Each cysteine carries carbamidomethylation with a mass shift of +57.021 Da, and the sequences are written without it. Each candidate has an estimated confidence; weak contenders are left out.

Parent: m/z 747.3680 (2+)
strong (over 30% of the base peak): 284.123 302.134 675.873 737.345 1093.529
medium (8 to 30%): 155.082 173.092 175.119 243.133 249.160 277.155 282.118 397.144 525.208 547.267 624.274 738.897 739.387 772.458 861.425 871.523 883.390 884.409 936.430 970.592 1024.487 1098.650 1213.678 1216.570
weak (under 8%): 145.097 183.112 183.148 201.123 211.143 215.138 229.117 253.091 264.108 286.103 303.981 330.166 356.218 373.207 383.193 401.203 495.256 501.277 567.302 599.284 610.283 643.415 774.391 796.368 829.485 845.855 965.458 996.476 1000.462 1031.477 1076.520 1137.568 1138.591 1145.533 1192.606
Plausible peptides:
  ATEVPLSWDSFNK 99%
Modifications: none
Precursor error: +1.1 ppm
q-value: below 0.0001
Source protein: Scinderin (SCIN, Q28046)
Protein positions: 150-162
Stretches of unproven order: A1-T2, S10-K13
Annotated peaks: 1093.529 y9; 284.123 b3-H2O; 302.134 b3; 883.390 y7; 547.267 y9++; 155.082 b2-H2O; 173.092 b2; 495.256 y4; 373.207 a4; 599.284 int. PLSWD; 401.203 b4; 145.097 a2; 1192.606 y10; 796.368 y6; 610.283 y5; 330.166 int. TEV; 383.193 b4-H2O; 996.476 y8
Probably mixed in: SGHDQVVELLLER, 2+, precursor 747.90. Ions: 175.119 y1; 282.118 b3; 397.144 b4; 525.208 b5; 624.274 b6; 643.415 y5; 772.458 y6; 871.523 y7; 970.592 y8; 1098.650 y9; 1213.678 y10

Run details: The analysed material came from Bos taurus. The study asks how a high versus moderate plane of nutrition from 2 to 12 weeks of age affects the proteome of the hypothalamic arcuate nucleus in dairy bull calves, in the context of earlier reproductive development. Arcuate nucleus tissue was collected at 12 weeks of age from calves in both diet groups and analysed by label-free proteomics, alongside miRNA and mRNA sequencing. Tissue homogenised with beads, protein extracted and digested with the PreOmics iST kit; peptides in 3% acetonitrile/0.1% formic acid analysed by label-free nanoLC-MS/MS on an M-Class UPLC coupled to a Q Exactive HF-X; MaxQuant/Andromeda search. Conditions of this sample: material: hypothalamic arcuate nucleus. enzyme=trypsin. The peptide ions were fragmented by HCD.